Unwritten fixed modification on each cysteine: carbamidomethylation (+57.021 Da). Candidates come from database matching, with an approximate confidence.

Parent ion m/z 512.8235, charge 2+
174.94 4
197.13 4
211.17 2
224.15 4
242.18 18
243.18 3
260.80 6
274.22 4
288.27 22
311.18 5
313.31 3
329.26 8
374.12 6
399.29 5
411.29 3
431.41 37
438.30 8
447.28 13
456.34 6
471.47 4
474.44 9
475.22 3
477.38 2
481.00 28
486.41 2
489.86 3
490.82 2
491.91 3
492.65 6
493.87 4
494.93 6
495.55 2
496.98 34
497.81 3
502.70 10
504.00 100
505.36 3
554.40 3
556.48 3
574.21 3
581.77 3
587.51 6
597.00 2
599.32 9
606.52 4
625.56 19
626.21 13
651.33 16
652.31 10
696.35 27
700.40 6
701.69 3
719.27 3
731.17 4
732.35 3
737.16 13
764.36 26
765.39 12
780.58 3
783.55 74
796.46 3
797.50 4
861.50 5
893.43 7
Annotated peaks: 374.12 = y3 +IEL; 599.32 = y5 +KP; 696.35 = y6 +P; 783.55 = y7 +S; 242.18 = b2 +LK; 329.26 = b3 +S; 554.40 = b5 +PK; 651.33 = b6 +P; 764.36 = b7 +I; 224.15 = b2-H2O; 311.18 = b3-H2O; 447.28 = b8++ or y8-H2O++; 504.00 = prec-H2O++; 765.39 = b7 13C
Match: LKSPKPIEL
Confidence: near certain, 99%
Formula: C48H85N11O13; Intensity explained: 48%; Bond coverage: 6 of 8; Measured neutral mass: 1023.632 Da; Peptide ends: one end was not made by the enzyme

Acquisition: The study's record names Acetobacterium wieringae and Anaerotignum neopropionicum DSM 3847. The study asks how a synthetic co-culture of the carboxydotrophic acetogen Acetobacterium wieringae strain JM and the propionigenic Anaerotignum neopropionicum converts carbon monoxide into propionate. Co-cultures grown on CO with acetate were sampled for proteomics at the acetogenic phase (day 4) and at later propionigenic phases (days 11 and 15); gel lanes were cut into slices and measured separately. Cleavage enzyme: trypsin. Fragmentation: CID; instrument: LTQ Orbitrap. Fragment masses are of low resolution, good to about 0.5 m/z.